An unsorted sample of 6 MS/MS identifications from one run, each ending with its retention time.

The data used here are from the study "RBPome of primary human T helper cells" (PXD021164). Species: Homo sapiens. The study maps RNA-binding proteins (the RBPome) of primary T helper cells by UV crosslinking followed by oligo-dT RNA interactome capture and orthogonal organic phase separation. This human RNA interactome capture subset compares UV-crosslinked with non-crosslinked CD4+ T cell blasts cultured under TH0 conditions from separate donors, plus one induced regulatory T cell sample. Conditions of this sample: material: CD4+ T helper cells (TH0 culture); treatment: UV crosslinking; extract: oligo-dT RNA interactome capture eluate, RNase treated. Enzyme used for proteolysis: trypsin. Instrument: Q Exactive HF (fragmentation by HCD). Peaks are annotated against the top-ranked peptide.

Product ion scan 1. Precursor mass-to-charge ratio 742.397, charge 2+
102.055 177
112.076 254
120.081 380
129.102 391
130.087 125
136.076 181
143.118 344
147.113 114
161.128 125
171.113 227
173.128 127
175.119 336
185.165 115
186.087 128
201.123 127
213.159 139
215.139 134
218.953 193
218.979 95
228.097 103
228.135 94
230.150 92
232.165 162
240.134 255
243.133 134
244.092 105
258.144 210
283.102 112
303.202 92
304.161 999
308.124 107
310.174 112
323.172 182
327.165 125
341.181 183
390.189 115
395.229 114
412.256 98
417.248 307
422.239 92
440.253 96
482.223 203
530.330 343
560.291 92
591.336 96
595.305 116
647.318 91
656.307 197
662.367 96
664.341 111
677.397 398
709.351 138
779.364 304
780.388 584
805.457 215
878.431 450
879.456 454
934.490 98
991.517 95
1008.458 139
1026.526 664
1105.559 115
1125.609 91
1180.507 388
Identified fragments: 147.113 y(1) | 310.174 y(2) | 482.223 y(3) | 595.305 y(4) | 709.351 y(5) | 780.388 y(6) | 879.456 y(7) | 1026.526 y(8) | 1125.609 y(9) | 171.113 b(2) | 258.144 b(3) | 129.102 y(1)-H2O | 130.087 y(1)-NH3 | 240.134 b(3)-H2O | 341.181 b(4)-H2O | 440.253 b(5)-H2O | 143.118 a(2) | 230.150 a(3) | 417.248 int(VFVA) | 120.081 imm F | 136.076 imm Y
Peptide: LGSTVFVANLD(+57.02)YK
Match probability: 0.90
Alternative assignments: -
RT (min): 92.7

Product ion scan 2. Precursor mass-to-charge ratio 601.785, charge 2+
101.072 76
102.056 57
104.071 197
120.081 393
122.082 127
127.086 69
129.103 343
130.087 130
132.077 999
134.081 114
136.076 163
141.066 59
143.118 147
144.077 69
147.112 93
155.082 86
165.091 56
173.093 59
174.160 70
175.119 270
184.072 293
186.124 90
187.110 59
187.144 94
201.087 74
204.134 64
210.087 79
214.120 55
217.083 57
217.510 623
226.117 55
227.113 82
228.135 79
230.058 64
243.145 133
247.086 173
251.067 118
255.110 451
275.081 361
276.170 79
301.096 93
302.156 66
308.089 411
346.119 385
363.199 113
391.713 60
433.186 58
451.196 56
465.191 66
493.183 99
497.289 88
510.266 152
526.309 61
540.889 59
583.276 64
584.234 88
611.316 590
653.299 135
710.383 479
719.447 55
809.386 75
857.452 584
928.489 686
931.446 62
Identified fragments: 175.119 y(1) | 276.170 y(2) | 363.199 y(3) | 510.266 y(4) | 611.316 y(5) | 710.383 y(6) | 857.452 y(7) | 928.489 y(8) | 275.081 b(2) | 346.119 b(3) | 493.183 b(4) | 247.086 a(2) | 465.191 a(4) | 120.081 imm F
Peptide: (+57.02)-GC(+57.02)AFVTFSTR
Match probability: 0.90
Alternative assignments: -
RT (min): 78.9

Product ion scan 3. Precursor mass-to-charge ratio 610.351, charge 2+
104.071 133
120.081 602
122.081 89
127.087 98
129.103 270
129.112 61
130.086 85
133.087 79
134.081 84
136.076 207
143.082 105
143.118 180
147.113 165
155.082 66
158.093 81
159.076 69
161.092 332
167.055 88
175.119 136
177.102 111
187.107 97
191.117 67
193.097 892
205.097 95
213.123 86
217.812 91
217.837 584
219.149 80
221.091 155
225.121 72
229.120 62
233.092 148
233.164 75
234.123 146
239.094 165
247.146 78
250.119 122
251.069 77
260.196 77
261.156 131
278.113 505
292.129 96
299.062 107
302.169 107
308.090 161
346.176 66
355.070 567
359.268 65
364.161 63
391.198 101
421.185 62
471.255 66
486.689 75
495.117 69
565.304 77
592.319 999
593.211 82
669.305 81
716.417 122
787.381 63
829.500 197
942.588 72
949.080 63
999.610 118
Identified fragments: 147.113 y(1) | 260.196 y(2) | 359.268 y(3) | 716.417 y(6) | 829.500 y(7) | 942.588 y(8) | 999.610 y(9) | 221.091 b(1) | 278.113 b(2) | 391.198 b(3) | 129.103 y(1)-H2O | 130.086 y(1)-NH3 | 193.097 a(1) | 250.119 a(2) | 136.076 imm Y
Peptide: (+57.02)-YGIIEEVVIK
Match probability: 0.85
Alternative assignments: none of these (confidence 0.15)
RT (min): 95.7

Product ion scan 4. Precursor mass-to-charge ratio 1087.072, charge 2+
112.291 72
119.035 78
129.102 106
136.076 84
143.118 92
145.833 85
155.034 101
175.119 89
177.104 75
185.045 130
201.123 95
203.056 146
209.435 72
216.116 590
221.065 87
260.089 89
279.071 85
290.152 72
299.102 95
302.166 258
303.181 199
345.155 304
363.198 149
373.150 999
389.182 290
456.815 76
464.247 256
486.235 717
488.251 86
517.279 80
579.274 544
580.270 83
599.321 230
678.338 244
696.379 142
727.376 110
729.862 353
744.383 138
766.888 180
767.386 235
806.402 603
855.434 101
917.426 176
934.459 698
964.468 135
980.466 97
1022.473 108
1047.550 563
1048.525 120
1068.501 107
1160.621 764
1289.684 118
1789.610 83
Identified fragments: 175.119 y(1) | 363.198 y(3) | 464.247 y(4) | 579.274 y(5) | 678.338 y(6) | 806.402 y(7) | 934.459 y(8) | 1047.550 y(9) | 1160.621 y(10) | 1289.684 y(11) | 917.426 y(8)-NH3 | 729.862 y(12)-NH3(2+)
Peptide: QVLQTKWELLQQVDTSTR
Match probability: 0.90
Alternative assignments: -
RT (min): 96.6

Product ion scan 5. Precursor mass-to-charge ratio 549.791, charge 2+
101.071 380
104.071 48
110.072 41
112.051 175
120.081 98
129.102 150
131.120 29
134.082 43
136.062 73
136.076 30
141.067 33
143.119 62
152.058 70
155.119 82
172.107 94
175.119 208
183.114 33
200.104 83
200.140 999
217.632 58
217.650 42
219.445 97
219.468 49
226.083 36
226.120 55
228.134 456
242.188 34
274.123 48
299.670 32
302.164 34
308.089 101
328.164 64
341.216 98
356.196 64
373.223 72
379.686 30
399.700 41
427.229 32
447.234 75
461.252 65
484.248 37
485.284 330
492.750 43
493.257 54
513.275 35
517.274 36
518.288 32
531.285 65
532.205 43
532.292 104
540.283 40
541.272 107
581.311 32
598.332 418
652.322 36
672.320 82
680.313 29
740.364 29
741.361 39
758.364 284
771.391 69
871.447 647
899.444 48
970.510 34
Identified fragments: 175.119 y(1) | 373.223 y(3) | 598.332 y(5) | 299.670 y(5)(2+) | 758.364 y(6) | 379.686 y(6)(2+) | 871.447 y(7) | 970.510 y(8) | 228.134 b(2) | 341.216 b(3) | 356.196 y(3)-NH3 | 484.248 y(4)-NH3 | 581.311 y(5)-NH3 | 101.071 a(1) | 200.140 a(2) | 541.272 prec-NH3(2+) | 226.120 int(PQ) | 274.123 int(LC(+57.02))
Peptide: (+57.02)-AVLC(+57.02)PQPTR
Match probability: 0.85
Alternative assignments: none of these (confidence 0.15)
RT (min): 41.4

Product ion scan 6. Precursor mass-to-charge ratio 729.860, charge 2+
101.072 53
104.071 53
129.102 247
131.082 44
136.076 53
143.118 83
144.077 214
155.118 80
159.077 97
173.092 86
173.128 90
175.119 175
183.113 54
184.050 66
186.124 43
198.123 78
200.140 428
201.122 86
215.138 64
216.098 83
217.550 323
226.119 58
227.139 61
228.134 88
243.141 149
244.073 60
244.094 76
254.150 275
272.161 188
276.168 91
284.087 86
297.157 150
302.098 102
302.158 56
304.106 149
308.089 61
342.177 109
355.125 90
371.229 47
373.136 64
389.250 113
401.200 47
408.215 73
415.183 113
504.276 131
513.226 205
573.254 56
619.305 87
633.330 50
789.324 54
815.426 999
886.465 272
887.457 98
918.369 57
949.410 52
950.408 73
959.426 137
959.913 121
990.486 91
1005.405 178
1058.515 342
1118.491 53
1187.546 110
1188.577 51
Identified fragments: 175.119 y(1) | 276.168 y(2) | 389.250 y(3) | 504.276 y(4) | 619.305 y(5) | 815.426 y(7) | 408.215 y(7)(2+) | 886.465 y(8) | 1058.515 y(9) | 1187.546 y(10) | 159.077 b(2) | 272.161 b(3) | 401.200 b(4) | 573.254 b(5) | 254.150 b(3)-H2O | 131.082 a(2) | 355.125 int(ED(+57.02)A-H2O) | 373.136 int(ED(+57.02)A) | 415.183 int(LED(+57.02))
Peptide: ASLED(+57.02)APVDDLTR
Match probability: 0.90
Alternative assignments: -
RT (min): 73.4